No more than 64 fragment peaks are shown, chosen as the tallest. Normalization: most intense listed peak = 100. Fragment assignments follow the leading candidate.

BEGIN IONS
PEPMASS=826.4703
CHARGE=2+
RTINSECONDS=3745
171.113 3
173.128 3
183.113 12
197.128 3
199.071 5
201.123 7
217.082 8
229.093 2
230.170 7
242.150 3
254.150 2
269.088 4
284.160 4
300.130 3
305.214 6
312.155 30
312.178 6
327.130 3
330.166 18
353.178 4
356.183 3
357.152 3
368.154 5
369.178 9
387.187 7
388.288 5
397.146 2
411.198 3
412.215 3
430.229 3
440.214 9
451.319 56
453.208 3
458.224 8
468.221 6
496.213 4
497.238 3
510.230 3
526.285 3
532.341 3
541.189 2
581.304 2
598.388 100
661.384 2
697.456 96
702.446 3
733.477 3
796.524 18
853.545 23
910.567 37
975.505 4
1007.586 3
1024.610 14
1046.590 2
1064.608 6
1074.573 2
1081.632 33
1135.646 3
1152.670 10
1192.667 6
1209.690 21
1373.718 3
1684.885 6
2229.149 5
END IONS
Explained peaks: y1 +K[TMTpro] 451.32; y2 +F 598.39; y3 +V 697.46; y4 +V 796.52; y5 +G 853.55; y6 +G 910.57; y7 +N 1024.61; y8 +G 1081.63; y9 +A 1152.67; y10 +G 1209.69; b2 +IS 201.12; b3 +E 330.17; y7-NH3 1007.59; y8-NH3 1064.61; y9-NH3 1135.65; y10-NH3 1192.67; b2-H2O 183.11; b3-H2O 312.16; a2 173.13; internal LG 171.11; internal SE-H2O 199.07; internal SE 217.08; internal GNG 229.09; internal LGA 242.15; internal GAGN 300.13; internal SELG 387.19; cleaved tag 305.21
Rank 1: ISELGAGNGGVVFK[TMTpro], 99%
Modifications: a TMTpro tag on K14
Theoretical neutral mass: 1650.9266 Da
Explained intensity: 79%
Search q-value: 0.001
Source protein: Dual specificity mitogen-activated protein kinase kinase 1 (Map2k1, Q01986)
Protein positions: 71-84
Species: Rattus norvegicus
Observed mass: 1650.926 Da
Order not shown by the fragments: I1-S2

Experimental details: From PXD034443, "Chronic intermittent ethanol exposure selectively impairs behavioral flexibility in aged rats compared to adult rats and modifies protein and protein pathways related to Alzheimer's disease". Sample: Rattus norvegicus. The sample: material: hippocampus; time: young adult (8 weeks old at start); tmt mix: ethanol gavage and water gavage rats; fraction: 24. Proteins were digested with trypsin. Instrument for these spectra: Q Exactive HF.